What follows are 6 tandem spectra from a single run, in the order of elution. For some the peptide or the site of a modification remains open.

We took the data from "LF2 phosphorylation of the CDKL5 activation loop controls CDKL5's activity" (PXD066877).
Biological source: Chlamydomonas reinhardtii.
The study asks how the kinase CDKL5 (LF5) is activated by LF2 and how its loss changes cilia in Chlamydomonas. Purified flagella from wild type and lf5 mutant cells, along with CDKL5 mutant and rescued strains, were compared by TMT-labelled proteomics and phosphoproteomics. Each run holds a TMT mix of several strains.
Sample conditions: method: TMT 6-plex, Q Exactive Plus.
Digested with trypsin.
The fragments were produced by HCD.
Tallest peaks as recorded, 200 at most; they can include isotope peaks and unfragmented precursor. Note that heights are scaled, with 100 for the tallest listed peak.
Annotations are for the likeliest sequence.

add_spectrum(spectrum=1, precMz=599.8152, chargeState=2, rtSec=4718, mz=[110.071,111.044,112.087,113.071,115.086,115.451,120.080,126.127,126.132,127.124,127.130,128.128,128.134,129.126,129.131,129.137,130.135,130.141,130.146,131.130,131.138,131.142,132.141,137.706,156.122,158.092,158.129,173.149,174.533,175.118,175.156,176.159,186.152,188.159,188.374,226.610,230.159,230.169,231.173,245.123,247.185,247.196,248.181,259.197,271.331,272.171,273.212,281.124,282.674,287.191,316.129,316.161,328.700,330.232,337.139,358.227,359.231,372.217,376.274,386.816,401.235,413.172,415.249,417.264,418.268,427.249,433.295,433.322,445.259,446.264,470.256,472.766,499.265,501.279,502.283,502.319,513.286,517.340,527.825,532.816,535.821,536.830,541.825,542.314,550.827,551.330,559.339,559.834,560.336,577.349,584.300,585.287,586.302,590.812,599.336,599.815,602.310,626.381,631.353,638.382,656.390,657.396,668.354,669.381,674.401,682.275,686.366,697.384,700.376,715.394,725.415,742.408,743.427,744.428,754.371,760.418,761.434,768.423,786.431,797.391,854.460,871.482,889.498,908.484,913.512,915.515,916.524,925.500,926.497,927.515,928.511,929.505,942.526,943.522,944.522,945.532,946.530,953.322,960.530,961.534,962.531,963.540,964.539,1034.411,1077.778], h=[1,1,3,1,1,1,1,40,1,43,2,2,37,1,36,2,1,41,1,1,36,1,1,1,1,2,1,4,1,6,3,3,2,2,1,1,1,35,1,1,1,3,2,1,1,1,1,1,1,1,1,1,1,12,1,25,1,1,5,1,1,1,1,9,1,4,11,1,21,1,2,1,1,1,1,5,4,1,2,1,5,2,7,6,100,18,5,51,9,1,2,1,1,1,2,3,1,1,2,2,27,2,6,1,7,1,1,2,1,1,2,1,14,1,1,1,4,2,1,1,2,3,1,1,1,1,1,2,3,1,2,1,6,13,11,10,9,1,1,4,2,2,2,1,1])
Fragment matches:
376.274: y1
433.295: y2
754.371: y5
358.227: b1
445.259: b2
542.314: b3
502.319: y3-H3PO4
559.339: y4-H3PO4
656.390: y5-H3PO4
328.700: y5-H3PO4++
743.427: y6-H3PO4
372.217: y6-H3PO4++
427.249: b2-H2O
668.354: b5-H3PO4
330.232: a1
417.264: a2
550.827: precursor-H3PO4++
590.812: precursor-H2O++
599.815: precursor++
230.169: tag ion
126.127: reporter
126.132: reporter
127.124: reporter
127.130: reporter
128.128: reporter
128.134: reporter
129.126: reporter
129.131: reporter
129.137: reporter
130.135: reporter
130.141: reporter
130.146: reporter
131.130: reporter
131.138: reporter
131.142: reporter
132.141: reporter M+1
231.173: tag ion M+1
359.231: b1 M+1
418.268: a2 M+1
446.264: b2 M+1
551.330: precursor-H3PO4++ M+1
657.396: y5-H3PO4 M+1
744.428: y6-H3PO4 M+1
Interpretation: (+229.16)-QSPGS(+79.97)GK(+229.16) (confidence 99%)
Molecular formula: C42[13C]8H86N11[15N]2O18P
Intensity explained: 69%
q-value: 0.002

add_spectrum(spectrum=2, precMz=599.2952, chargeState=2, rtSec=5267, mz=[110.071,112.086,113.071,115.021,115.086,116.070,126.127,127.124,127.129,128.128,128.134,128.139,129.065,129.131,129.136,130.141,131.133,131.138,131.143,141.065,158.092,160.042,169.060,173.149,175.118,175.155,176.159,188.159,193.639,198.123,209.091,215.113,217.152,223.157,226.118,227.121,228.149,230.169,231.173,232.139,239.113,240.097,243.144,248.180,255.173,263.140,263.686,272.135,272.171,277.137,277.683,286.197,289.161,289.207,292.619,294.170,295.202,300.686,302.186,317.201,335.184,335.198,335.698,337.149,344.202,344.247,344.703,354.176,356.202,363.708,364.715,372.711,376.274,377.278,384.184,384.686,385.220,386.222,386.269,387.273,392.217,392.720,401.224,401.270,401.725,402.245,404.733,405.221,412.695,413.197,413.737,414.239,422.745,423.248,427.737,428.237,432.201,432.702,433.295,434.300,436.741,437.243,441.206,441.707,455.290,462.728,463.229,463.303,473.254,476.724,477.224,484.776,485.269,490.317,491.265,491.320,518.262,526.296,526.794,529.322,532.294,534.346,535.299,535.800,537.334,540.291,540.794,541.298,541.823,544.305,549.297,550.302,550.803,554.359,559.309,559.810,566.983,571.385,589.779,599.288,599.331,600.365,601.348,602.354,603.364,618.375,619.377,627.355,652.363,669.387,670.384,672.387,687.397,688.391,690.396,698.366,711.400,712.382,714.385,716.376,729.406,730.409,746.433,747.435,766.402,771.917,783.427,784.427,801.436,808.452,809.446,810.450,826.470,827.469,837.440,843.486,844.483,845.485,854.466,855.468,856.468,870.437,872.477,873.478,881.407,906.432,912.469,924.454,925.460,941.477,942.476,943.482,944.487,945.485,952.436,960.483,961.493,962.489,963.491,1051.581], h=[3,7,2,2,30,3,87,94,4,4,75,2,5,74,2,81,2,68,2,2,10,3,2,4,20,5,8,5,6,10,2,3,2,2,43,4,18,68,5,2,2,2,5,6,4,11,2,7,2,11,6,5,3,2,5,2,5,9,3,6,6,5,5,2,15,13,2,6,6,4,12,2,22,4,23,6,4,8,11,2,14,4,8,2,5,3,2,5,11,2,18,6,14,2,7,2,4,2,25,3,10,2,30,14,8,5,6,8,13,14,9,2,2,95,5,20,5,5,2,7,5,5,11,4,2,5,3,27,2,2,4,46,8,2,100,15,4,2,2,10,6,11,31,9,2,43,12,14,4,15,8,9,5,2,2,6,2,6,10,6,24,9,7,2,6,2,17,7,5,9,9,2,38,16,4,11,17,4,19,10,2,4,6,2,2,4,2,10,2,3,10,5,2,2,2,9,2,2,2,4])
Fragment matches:
175.118: y1
232.139: y2
289.161: y3
402.245: y4
627.355: y6
714.385: y7
317.201: b1
158.092: y1-NH3
215.113: y2-NH3
272.135: y3-NH3
385.220: y4-NH3
386.222: b2-H3PO4
473.254: b3-H3PO4
698.366: b5-H3PO4
289.207: a1
550.302: precursor-H3PO4++
112.086: immonium R-NH3
230.169: tag ion
126.127: reporter
127.124: reporter
127.129: reporter
128.128: reporter
128.134: reporter
128.139: reporter
129.131: reporter
129.136: reporter
130.141: reporter
131.133: reporter
131.138: reporter
131.143: reporter
231.173: tag ion M+1
550.803: precursor-H3PO4++ M+1
Interpretation: (+229.16)-SS(+79.97)SPQLGGR (confidence 55%) or (+229.16)-SSS(+79.97)PQLGGR (confidence 30%) or (+229.16)-S(+79.97)SSPQLGGR (confidence 5%)

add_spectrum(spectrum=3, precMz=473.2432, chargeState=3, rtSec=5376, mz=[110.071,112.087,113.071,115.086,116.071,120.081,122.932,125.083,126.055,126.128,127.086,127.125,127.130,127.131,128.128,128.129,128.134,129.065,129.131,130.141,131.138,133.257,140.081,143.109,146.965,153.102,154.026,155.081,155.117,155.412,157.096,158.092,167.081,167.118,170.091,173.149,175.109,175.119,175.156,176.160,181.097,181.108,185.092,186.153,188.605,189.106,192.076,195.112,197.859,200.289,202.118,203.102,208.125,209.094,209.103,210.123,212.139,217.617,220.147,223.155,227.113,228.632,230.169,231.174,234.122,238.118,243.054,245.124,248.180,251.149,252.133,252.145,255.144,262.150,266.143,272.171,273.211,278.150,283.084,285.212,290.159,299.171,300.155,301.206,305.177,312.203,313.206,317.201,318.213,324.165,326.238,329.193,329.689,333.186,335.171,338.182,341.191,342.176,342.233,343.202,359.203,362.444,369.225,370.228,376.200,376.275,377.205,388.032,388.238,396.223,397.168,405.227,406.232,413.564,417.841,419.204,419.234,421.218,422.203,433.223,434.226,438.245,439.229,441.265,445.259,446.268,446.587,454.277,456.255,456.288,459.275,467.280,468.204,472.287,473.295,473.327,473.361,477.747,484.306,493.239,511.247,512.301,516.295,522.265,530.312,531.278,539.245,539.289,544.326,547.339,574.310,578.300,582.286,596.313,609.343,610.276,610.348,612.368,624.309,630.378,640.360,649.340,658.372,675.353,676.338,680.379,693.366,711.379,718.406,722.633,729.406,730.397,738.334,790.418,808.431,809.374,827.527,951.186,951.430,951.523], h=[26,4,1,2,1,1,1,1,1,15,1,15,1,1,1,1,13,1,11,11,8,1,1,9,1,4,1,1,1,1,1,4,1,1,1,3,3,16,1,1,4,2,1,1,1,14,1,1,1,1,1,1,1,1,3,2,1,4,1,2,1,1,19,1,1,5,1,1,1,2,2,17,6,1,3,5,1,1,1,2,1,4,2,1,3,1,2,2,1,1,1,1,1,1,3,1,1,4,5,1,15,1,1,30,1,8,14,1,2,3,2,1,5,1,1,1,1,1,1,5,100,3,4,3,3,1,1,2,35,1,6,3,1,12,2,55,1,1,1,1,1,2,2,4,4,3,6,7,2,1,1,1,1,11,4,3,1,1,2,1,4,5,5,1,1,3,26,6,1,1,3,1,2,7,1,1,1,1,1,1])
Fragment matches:
175.119: y1
272.171: y2
359.203: y3
609.343: y5
305.177: y5++
680.379: y6
808.431: y7
397.168: b1
468.204: b2
539.245: b3
610.276: b4
738.334: b5
809.374: b6
158.092: y1-NH3
255.144: y2-NH3
341.191: y3-H2O
342.176: y3-NH3
454.277: y4-H2O
370.228: b2-H3PO4
441.265: b3-H3PO4
512.301: b4-H3PO4
640.360: b5-H3PO4
511.247: a3
582.286: a4
338.182: HLS internal
110.071: immonium H
112.087: immonium R-NH3
230.169: tag ion
126.128: reporter
127.125: reporter
127.130: reporter
127.131: reporter
128.128: reporter
128.129: reporter
128.134: reporter
129.131: reporter
130.141: reporter
131.138: reporter
231.174: tag ion M+1
610.348: y5 M+1
Interpretation: (+229.16)-S(+79.97)AAAQAHLSPR (confidence 99%)
Molecular formula: C54[13C]4H98N18[15N]O20P
Intensity explained: 33%
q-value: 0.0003

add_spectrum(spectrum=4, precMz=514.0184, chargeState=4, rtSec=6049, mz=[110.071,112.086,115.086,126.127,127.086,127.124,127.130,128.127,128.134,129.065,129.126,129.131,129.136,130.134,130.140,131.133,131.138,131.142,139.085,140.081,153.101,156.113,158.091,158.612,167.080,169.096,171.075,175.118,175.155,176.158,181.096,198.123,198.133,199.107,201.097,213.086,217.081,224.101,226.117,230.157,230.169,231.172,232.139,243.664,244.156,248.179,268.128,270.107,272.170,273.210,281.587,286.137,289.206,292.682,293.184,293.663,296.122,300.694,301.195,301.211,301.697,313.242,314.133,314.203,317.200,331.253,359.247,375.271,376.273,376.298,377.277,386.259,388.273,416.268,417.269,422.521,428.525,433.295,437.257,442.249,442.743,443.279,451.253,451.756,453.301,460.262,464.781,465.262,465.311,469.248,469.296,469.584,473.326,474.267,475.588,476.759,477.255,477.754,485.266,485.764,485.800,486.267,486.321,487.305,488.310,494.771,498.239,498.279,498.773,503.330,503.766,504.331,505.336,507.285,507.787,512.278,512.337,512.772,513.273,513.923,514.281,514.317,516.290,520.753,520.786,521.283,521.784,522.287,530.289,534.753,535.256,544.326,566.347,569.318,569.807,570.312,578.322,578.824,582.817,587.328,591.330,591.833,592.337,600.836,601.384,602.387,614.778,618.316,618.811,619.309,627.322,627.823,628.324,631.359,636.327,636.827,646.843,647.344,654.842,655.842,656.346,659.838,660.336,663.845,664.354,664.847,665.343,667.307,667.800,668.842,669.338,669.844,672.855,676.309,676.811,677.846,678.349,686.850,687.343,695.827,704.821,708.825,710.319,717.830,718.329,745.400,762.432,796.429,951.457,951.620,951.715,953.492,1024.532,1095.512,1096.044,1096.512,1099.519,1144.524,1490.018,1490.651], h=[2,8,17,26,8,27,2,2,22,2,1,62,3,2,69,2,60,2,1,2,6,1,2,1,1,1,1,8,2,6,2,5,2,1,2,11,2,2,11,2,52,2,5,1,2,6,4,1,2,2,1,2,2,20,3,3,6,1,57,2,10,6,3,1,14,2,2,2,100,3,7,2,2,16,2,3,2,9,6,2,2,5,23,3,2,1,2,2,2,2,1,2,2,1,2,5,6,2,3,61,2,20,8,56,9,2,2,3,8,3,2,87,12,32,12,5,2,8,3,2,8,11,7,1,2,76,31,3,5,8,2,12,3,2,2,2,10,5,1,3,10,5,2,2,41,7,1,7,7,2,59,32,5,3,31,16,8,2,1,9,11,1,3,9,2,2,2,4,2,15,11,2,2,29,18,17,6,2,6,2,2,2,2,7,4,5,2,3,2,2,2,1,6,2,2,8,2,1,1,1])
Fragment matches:
376.273: y1
504.331: y2
601.384: y3
301.195: y3++
317.200: b1
416.268: b2
544.326: b3
631.359: b4
745.400: b5
451.253: b6++
534.753: b7++
676.309: b10++
359.247: y1-NH3
486.321: y2-H2O
487.305: y2-NH3
244.156: y2-NH3++
292.682: y3-NH3++
442.249: b6-H2O++
442.743: b6-NH3++
485.764: b7-H3PO4++
521.283: b8-H3PO4++
569.807: b9-H3PO4++
627.322: b10-H3PO4++
667.307: b10-H2O++
667.800: b10-NH3++
677.846: b11-H3PO4++
717.830: b11-H2O++
289.206: a1
388.273: a2
169.096: AP internal
181.096: TP-H2O internal
198.123: PQ-CO internal
199.107: TP internal
213.086: PD internal
217.081: DT internal
226.117: PQ internal
296.122: PDT-H2O internal
314.133: PDT internal
112.086: immonium R-NH3
230.169: tag ion
126.127: reporter
127.124: reporter
127.130: reporter
128.127: reporter
128.134: reporter
129.126: reporter
129.131: reporter
129.136: reporter
130.134: reporter
130.140: reporter
131.133: reporter
131.138: reporter
131.142: reporter
231.172: tag ion M+1
293.184: y3-NH3++ M+1
301.697: y3++ M+1
377.277: y1 M+1
417.269: b2 M+1
451.756: b6++ M+1
486.267: b7-H3PO4++ M+1
488.310: y2-NH3 M+1
505.336: y2 M+1
521.784: b8-H3PO4++ M+1
522.287: b8-H3PO4++ M+2
535.256: b7++ M+1
570.312: b9-H3PO4++ M+1
602.387: y3 M+1
627.823: b10-H3PO4++ M+1
628.324: b10-H3PO4++ M+2
676.811: b10++ M+1
678.349: b11-H3PO4++ M+1
718.329: b11-H2O++ M+1
Interpretation: (+229.16)-SVQSNRS(+79.97)APDTPQK(+229.16) (confidence 99%)
Molecular formula: C77[13C]8H144N23[15N]2O31P
Intensity explained: 71%
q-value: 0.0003

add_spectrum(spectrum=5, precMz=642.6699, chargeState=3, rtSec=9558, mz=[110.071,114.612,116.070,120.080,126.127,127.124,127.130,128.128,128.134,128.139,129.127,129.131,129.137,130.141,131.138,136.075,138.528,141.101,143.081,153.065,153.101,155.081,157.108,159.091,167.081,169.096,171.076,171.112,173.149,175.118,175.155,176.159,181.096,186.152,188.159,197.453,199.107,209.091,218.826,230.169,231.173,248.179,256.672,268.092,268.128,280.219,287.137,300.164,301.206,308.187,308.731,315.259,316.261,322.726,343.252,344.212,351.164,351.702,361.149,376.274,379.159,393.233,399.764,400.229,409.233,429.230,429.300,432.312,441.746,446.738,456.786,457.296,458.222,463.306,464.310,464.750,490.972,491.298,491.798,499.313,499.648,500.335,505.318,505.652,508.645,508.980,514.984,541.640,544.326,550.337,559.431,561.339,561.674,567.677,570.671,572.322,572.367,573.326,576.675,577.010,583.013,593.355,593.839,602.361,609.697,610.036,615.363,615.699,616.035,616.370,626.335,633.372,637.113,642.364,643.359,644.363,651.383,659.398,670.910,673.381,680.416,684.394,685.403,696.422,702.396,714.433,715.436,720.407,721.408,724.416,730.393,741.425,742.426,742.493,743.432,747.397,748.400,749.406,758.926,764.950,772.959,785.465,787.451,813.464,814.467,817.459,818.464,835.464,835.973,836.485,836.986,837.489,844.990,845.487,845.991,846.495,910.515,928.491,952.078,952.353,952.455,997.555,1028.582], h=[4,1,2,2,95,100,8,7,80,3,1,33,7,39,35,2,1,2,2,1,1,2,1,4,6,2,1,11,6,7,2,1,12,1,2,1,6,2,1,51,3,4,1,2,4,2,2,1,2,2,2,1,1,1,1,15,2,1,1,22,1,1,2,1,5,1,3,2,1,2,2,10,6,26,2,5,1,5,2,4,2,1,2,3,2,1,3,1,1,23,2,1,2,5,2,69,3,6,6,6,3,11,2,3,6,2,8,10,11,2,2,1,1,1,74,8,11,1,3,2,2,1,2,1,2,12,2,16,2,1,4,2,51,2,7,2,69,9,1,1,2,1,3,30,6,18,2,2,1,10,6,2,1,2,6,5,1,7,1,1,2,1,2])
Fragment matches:
376.274: y1
463.306: y2
550.337: y3
651.383: y4
458.222: y6++
344.212: b1
457.296: b2
572.322: b3
742.426: b5
813.464: b6
910.515: b7
633.372: y4-H2O
720.407: y5-H3PO4
817.459: y6-H3PO4
409.233: y6-H3PO4++
626.335: b4-NH3
724.416: b5-H2O
429.300: a2
544.326: a3
714.433: a5
785.465: a6
141.101: AP-CO internal
169.096: AP internal
171.112: AV internal
181.096: PT-H2O internal
199.107: PT internal
230.169: tag ion
126.127: reporter
127.124: reporter
127.130: reporter
128.128: reporter
128.134: reporter
128.139: reporter
129.127: reporter
129.131: reporter
129.137: reporter
130.141: reporter
131.138: reporter
231.173: tag ion M+1
464.310: y2 M+1
573.326: b3 M+1
715.436: a5 M+1
721.408: y5-H3PO4 M+1
743.432: b5 M+1
814.467: b6 M+1
818.464: y6-H3PO4 M+1
Interpretation: (+229.16)-NLDAVAPTPS(+79.97)TSSK(+229.16) (confidence 95%)
Molecular formula: C74[13C]8H139N18[15N]2O30P
Intensity explained: 65%
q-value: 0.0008

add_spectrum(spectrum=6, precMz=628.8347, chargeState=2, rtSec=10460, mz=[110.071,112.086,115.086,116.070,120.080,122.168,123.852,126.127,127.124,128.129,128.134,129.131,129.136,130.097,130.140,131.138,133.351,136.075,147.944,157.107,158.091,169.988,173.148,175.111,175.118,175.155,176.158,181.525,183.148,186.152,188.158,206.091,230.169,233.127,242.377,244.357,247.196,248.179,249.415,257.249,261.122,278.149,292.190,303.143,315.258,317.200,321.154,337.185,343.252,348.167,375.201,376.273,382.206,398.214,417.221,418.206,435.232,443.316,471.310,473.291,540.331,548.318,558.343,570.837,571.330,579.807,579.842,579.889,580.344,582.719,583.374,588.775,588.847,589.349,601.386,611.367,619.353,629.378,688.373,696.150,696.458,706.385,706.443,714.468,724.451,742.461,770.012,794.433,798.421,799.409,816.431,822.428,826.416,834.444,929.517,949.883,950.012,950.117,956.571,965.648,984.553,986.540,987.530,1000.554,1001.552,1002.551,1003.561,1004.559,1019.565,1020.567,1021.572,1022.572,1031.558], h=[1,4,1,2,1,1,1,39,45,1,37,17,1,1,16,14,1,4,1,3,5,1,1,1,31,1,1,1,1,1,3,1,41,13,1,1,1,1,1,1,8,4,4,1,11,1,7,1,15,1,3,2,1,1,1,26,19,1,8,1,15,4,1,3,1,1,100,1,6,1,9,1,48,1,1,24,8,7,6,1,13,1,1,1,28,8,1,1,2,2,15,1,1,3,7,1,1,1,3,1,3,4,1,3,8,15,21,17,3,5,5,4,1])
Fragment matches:
175.118: y1
435.232: y3
548.318: y4
619.353: y5
343.252: b1
471.310: b2
822.428: b5
157.107: y1-H2O
158.091: y1-NH3
321.154: y2-NH3
417.221: y3-H2O
418.206: y3-NH3
688.373: y6-H3PO4
816.431: y7-H3PO4
540.331: b3-H3PO4
611.367: b4-H3PO4
724.451: b5-H3PO4
315.258: a1
443.316: a2
794.433: a5
579.842: precursor-H3PO4++
233.127: PY-CO internal
261.122: PY internal
112.086: immonium R-NH3
136.075: immonium Y
230.169: tag ion
126.127: reporter
127.124: reporter
128.129: reporter
128.134: reporter
129.131: reporter
129.136: reporter
130.140: reporter
131.138: reporter
580.344: precursor-H3PO4++ M+1
Interpretation: (+229.16)-IQS(+79.97)ALPYR (confidence 99%)
Molecular formula: C51[13C]4H91N13[15N]O17P
Intensity explained: 69%
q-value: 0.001